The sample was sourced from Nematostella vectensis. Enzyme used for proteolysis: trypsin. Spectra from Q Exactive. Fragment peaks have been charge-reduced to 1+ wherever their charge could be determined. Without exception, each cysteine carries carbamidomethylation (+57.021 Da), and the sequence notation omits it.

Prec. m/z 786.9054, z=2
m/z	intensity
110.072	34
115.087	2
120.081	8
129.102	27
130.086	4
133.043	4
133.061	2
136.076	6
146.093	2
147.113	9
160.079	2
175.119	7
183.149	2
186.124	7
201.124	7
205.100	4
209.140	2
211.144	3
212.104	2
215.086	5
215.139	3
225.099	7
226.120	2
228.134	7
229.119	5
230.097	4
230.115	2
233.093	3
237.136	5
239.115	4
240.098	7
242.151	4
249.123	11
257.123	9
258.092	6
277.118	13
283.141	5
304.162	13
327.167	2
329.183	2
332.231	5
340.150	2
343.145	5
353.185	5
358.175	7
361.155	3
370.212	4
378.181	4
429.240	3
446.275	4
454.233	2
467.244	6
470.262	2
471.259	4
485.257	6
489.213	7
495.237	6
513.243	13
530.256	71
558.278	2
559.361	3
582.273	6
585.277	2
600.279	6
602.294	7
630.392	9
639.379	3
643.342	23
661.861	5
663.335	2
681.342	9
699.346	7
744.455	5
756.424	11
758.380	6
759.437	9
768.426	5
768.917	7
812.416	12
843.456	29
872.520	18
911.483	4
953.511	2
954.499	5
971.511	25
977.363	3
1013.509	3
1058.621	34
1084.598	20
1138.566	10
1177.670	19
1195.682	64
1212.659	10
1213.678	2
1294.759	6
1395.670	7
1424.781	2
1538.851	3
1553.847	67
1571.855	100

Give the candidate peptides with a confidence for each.
1. MTQQLQSIIPEER: almost certain, 99%

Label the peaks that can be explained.
y1+ at 175.119 | a2+ at 205.100 | b2-H2O+ at 215.086 | b2+ at 233.093 | y2+ at 304.162 | int LQS at 329.183 | b3-H2O+ at 343.145 | b3+ at 361.155 | int TQQL at 471.259 | b4+ at 489.213 | y4+ at 530.256 | b5-NH3+ at 585.277 | b5+ at 602.294 | y5+ at 643.342 | y11-H2O++ at 661.861 | y6+ at 756.424 | y7+ at 843.456 | y8-H2O+ at 953.511 | y8-NH3+ at 954.499 | y8+ at 971.511 | y9+ at 1084.598 | y10+ at 1212.659

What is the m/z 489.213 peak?
m/z 489.213 is identified as b4+, representing the first 4 residues (MTQQ), charge 1+.

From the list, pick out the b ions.
b2, b3, b4 and b5.